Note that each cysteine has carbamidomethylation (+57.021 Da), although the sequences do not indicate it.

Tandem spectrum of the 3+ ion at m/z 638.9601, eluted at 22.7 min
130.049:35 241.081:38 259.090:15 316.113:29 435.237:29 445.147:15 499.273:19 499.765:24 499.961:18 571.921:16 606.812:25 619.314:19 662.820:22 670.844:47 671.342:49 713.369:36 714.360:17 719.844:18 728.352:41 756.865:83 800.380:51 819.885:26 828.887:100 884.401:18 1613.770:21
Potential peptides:
  [+42.0106]-SEGSGDQSQQRPWASPR, 99%
Elemental formula: C78H119N27O30
Precursor error: -1.6 ppm
Bonds covered: 10 of 16
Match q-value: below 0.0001
From protein: Bromodomain-containing protein bet-1 (bet-1, Q95Y80)
Protein positions: 2-18
Labelled peaks:
* 828.887 = y15++
* 756.865 = y13++
* 800.380 = y14++
* 671.342 = y11++ isotope
* 670.844 = y11++
* 728.352 = y12++
* 241.081 = b2-H2O
* 713.369 = y6
* 130.049 = b1
* 316.113 = b3
* 435.237 = y7++
* 819.885 = y15-H2O++
* 606.812 = y10++
* 499.273 = y8++
* 884.401 = y16-H2O++
* 719.844 = y12-NH3++
* 259.090 = b2

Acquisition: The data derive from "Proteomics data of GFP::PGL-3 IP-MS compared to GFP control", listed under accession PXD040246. The sample was prepared from Caenorhabditis elegans. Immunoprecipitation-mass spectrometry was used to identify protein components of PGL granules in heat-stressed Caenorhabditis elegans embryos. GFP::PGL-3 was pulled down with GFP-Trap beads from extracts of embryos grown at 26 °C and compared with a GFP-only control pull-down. Experimental condition: material: embryos; treatment: heat stress (26 °C); extract: GFP-Trap immunoprecipitation. Protein digestion was performed with trypsin. Instrument: Orbitrap Exploris 480; fragmentation: HCD.